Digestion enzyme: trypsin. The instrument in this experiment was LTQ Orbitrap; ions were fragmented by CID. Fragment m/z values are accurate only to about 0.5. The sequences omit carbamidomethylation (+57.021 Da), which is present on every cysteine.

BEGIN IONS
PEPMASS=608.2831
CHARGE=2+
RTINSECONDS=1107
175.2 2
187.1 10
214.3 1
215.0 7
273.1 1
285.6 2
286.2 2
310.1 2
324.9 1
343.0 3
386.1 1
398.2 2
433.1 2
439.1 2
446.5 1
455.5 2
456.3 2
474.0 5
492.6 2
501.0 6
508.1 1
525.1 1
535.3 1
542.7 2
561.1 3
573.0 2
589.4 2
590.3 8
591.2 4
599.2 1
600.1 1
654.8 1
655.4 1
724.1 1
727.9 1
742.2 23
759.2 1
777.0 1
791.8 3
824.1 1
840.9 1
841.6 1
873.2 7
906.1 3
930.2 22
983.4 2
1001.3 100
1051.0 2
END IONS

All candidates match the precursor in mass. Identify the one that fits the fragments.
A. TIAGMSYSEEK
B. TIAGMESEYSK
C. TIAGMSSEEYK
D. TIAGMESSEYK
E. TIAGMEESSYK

Option: C; peptide: TIAGMSSEEYK. Matching b and y ions: 13 for A, 9 for B, 15 for C, 13 for D and 11 for E.

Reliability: confident
Marked peaks: 187.1 (a2), 215.0 (b2), 310.1 (y2), 343.0 (b4), 474.0 (b5), 501.0 (y9²⁺), 561.1 (b6), 742.2 (y6), 873.2 (y7), 906.1 (b9), 930.2 (y8), 983.4 (y9-H2O), 1001.3 (y9)